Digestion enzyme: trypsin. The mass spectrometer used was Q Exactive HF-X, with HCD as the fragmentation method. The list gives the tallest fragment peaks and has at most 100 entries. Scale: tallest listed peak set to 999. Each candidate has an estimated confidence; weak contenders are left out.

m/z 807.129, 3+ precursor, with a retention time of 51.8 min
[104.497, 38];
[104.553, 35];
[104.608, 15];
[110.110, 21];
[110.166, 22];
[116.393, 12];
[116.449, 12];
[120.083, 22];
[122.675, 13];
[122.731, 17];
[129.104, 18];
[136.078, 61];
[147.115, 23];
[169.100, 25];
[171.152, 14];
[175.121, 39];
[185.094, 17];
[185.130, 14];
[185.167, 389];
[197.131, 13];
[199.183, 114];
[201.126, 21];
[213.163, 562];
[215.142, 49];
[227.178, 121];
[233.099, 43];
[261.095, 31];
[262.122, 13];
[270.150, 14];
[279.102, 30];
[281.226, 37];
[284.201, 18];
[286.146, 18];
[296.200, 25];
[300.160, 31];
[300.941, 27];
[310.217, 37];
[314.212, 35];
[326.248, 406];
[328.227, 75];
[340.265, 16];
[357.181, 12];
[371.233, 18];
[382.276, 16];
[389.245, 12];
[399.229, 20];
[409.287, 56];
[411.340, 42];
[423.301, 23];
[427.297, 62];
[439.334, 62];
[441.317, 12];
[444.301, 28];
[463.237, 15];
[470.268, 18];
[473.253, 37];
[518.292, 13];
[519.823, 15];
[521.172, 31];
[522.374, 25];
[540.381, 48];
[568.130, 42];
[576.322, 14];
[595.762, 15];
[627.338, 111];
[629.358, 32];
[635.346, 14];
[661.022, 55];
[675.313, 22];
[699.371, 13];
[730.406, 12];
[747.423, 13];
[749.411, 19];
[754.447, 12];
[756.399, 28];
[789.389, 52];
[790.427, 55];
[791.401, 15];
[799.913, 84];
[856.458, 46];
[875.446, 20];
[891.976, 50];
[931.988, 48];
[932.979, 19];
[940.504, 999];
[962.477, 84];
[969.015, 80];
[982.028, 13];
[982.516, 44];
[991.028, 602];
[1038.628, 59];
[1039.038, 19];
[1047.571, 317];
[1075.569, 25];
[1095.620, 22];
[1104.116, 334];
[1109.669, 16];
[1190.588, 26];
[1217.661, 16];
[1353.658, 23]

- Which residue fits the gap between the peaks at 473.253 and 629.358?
  That is a gap of 156.105, so it matches arginine (R) (residue mass 156.101).

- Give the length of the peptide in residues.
  Residue count: 22.

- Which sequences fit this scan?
  1. VILITPALSNQALQQAERPNSR (very high, 99%)

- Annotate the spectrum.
  169.100 int PA; 175.121 y1; 185.130 int AL; 185.167 a2; 197.131 int IT-H2O; 199.183 int IL-CO; 201.126 int LS; 213.163 b2; 215.142 int IT; 227.178 int IL; 270.150 int TPA; 310.217 int LIT-H2O; 326.248 b3; 328.227 int LIT; 340.265 int ILI; 411.340 a4; 439.334 b4; 441.317 int ILIT; 473.253 y4; 522.374 b5-H2O; 540.381 b5; 629.358 y5; 635.346 y11 2+; 699.371 y12 2+; 756.399 y13 2+; 791.401 y14-NH3 2+; 799.913 y14 2+; 856.458 y15 2+; 891.976 y16 2+; 931.988 y17-NH3 2+; 940.504 y17 2+; 982.028 y18-H2O 2+; 982.516 y18-NH3 2+; 991.028 y18 2+; 1047.571 y19 2+; 1104.116 y20 2+
Likely interfering peptide: EMYDISDEIELEK [z=2] - 147.115 y1; 261.095 b2; 389.245 y3; 518.292 y4; 875.446 y7; 962.477 y8; 1075.569 y9; 1190.588 y10; 1353.658 y11